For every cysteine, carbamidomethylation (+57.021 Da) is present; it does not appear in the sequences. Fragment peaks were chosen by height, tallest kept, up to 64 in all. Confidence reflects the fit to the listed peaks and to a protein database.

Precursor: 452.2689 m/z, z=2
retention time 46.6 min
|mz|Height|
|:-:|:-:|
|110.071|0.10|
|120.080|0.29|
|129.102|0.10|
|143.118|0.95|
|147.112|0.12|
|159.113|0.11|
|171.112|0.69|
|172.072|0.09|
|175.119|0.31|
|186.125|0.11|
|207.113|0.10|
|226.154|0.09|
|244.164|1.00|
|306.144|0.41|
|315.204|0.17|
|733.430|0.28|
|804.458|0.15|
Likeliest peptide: VASFALAPK
Probability: 0.99
Modifications: none | Chemical formula: C43H70N10O11 | Matched intensity: 84% | Backbone bonds with an ion: 5 of 8 | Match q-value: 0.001 | Observed mass: 902.523 Da | Residues the ladder does not order: S3-L6
What each peak is: y2 = 244.16, a2 = 143.12, b2 = 171.11, ASF internal = 306.14, imm. F = 120.08, y7 = 733.43, y3 = 315.20, y8 = 804.46, y1 = 147.11, y1-H2O = 129.10, y2-H2O = 226.15

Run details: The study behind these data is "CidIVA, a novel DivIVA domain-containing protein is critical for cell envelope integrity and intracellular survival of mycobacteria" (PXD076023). Sample details: organism: Mycobacterium smegmatis; material: cell lysate immunoprecipitate; treatment: anti-FLAG pull-down; time: 12 h growth. Proteins were proteolysed with trypsin. Mass spectrometer orbitrap, fragmentation HCD.